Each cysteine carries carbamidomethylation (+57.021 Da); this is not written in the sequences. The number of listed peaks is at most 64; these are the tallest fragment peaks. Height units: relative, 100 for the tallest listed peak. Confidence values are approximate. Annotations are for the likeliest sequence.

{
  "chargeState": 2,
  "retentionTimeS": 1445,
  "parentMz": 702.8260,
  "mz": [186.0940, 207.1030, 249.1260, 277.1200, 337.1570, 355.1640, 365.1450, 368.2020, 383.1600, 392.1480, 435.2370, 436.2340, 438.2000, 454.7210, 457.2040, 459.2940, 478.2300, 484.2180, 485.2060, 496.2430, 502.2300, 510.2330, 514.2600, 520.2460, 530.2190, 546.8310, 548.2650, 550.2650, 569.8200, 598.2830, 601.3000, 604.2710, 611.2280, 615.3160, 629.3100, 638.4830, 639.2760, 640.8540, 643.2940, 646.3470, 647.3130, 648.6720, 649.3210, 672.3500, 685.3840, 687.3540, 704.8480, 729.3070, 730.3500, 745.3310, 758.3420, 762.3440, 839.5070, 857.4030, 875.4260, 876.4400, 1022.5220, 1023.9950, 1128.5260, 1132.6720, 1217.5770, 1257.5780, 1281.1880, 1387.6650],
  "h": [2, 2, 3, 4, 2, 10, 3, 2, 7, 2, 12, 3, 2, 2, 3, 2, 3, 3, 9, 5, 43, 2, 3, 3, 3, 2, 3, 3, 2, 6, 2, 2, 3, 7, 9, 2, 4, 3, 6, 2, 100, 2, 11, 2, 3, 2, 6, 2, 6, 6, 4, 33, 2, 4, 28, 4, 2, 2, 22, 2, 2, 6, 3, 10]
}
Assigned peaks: no assignments
Interpretation: no peptide assigned
Observed mass: 1403.637 Da

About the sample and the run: The sample is from Homo sapiens. The digestion used trypsin. What were the spectra measured on? maXis.